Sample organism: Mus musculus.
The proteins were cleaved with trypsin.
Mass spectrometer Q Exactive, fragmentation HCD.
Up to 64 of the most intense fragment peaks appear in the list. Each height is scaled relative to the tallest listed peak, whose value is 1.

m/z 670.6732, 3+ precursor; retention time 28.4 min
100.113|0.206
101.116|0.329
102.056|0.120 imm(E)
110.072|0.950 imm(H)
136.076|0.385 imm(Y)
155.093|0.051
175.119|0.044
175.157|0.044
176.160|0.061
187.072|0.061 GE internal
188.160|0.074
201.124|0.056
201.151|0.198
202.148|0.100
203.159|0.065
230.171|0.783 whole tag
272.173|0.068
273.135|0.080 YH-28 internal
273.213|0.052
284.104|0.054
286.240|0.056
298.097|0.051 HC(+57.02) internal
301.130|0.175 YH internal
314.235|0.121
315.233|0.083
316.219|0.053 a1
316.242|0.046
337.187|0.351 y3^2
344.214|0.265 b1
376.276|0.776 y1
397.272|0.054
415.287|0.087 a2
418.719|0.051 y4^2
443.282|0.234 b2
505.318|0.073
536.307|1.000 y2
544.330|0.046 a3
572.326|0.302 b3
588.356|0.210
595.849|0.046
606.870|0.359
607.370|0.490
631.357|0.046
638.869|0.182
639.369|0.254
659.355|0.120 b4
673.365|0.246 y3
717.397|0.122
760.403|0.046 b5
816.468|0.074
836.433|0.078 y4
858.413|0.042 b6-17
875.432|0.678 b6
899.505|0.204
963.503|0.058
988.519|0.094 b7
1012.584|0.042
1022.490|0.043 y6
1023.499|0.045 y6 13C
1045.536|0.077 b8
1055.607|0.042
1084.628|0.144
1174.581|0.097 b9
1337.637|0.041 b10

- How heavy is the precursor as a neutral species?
  The neutral mass is 2008.998 Da, from (m/z − 1.00728) × 3.

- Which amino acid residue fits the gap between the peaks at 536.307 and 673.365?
  Gap of 137.058 observed, consistent with residue mass 137.059 for histidine (H).

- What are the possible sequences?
  (+229.16)-NVESTDIGEYHC(+57.02)K(+229.16)
Confidence: near certain

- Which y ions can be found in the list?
  y1, y2, y3, y4 and y6.

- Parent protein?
  Titin (Ttn, A2ASS6), residues 6466 to 6478.

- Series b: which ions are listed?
  b1, b2, b3, b4, b5, b6, b7, b8, b9 and b10.

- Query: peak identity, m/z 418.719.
  It is y4^2 at m/z 418.719: the last 4 residues (YHCK), charge 2+.